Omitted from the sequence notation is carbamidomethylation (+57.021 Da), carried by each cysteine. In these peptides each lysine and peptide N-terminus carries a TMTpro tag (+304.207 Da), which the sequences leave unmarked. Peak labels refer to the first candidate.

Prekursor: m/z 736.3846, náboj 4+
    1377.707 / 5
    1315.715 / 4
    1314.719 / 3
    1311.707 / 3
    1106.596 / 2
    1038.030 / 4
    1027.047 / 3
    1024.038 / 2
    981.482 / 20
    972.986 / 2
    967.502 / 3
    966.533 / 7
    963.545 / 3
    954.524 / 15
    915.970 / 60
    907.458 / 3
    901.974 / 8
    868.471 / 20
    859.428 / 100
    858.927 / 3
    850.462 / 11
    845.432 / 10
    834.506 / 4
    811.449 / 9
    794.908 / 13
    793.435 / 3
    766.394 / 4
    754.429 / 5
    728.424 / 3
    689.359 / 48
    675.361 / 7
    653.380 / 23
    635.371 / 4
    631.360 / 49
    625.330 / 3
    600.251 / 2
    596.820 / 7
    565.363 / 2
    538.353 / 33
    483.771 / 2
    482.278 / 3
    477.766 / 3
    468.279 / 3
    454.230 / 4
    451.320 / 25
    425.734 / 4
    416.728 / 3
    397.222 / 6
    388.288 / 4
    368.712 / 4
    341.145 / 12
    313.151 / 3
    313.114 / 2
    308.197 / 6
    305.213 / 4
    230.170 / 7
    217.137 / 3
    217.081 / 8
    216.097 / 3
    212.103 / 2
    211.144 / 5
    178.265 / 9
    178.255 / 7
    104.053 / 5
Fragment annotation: [(451.320, "y1 +K"), (538.353, "y2 +S"), (653.380, "y3 +D"), (754.429, "y4 +T"), (811.449, "y5 +G"), (868.471, "y6 +G"), (468.279, "b1 +Y"), (966.533, "b5"), (483.771, "b5^2+"), (596.820, "b7^2+ +PE"), (625.330, "b8^2+ +G"), (1377.707, "b9 +Q"), (689.359, "b9^2+"), (766.394, "b11^2+ +PG"), (794.908, "b12^2+ +G"), (859.428, "b13^2+ +E"), (915.970, "b14^2+ +L"), (981.482, "b15^2+ +M"), (1038.030, "b16^2+ +L"), (635.371, "y3-18"), (368.712, "y4-18^2+"), (793.435, "y5-18"), (397.222, "y5-18^2+"), (850.462, "y6-18"), (425.734, "y6-18^2+"), (963.545, "y7-18"), (482.278, "y7-18^2+"), (907.458, "b14-17^2+"), (972.986, "b15-17^2+"), (212.103, "int PGG"), (216.097, "int GGT"), (217.081, "int TD"), (341.145, "int PGGE"), (454.230, "int PGGEL"), (104.053, "Imm-M"), (305.213, "whole tag")]
Top candidate: YLNRDPEGQPGGELMLGGTDSK - 0.99
Mods: only the fixed ones
Monoisotopic mass: 2941.5101 Da
Share of listed intensity explained: 73%
Bond coverage: 16 of 21
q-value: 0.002
Neutral mass: 2941.509 Da
Cleavage: one end was not made by the enzyme

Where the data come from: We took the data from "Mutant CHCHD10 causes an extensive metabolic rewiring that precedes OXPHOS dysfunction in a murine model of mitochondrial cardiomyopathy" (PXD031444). The material is from Mus musculus. Sample conditions: material: heart. Digested with trypsin. Instrument: Orbitrap Fusion Lumos; fragmentation: HCD.